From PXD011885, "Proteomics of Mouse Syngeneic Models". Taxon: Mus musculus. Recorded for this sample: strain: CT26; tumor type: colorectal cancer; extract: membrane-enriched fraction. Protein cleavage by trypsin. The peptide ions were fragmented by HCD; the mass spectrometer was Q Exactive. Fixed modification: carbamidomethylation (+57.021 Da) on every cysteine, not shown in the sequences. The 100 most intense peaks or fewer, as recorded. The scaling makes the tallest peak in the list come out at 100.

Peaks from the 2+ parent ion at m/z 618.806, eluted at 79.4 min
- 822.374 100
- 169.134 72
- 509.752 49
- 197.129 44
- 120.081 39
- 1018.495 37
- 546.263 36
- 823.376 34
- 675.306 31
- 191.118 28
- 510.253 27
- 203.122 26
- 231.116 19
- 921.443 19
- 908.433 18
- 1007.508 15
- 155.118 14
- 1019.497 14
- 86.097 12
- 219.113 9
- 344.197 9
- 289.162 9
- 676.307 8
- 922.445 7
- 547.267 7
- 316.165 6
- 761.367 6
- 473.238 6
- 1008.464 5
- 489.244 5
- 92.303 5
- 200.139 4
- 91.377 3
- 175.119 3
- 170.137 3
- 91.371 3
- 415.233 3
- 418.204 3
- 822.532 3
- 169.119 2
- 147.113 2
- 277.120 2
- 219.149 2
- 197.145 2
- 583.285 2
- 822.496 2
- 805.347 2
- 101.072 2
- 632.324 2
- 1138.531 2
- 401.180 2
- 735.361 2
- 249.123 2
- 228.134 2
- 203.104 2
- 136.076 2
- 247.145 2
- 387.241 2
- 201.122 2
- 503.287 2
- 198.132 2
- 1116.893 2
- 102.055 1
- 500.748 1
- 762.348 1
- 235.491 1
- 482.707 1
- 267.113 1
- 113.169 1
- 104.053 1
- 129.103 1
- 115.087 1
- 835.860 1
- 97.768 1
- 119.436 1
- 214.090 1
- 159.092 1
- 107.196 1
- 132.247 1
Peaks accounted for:
- y8, 822.374
- internal-PV-CO, 169.134
- y10++, 509.752
- internal-PV, 197.129
- imm. F, 120.081
- y10, 1018.495
- y6, 546.263
- y8 isotope, 823.376
- y7, 675.306
- a2, 191.118
- y10++ isotope, 510.253
- y9, 921.443
- y10 isotope, 1019.497
- b2, 219.113
- internal-FPV, 344.197
- y3, 289.162
- y7 isotope, 676.307
- y9 isotope, 922.445
- y6 isotope, 547.267
- b3, 316.165
- internal-PVFE, 473.238
- y5, 489.244
- y1, 175.119
- internal-PV-CO isotope, 170.137
- b4, 415.233
- y4, 418.204
- internal-FE, 277.120
- internal-VF-CO, 219.149
- y11++, 583.285
- y8-NH3, 805.347
- y4-NH3, 401.180
- internal-FE-CO, 249.123
- internal-VF, 247.145
- a4, 387.241
- internal-PV isotope, 198.132
- imm. E, 102.055
- y10-H2O++, 500.748
Proposed peptide: AFPVFEGAEGGR (confidence 0.99)
PTMs: none | Elemental formula: C56H81N15O17 | Theoretical neutral mass: 1235.5935 Da | Explained intensity: 78% | Backbone bonds with an ion: 10 of 11 | Termini: one end was not made by the enzyme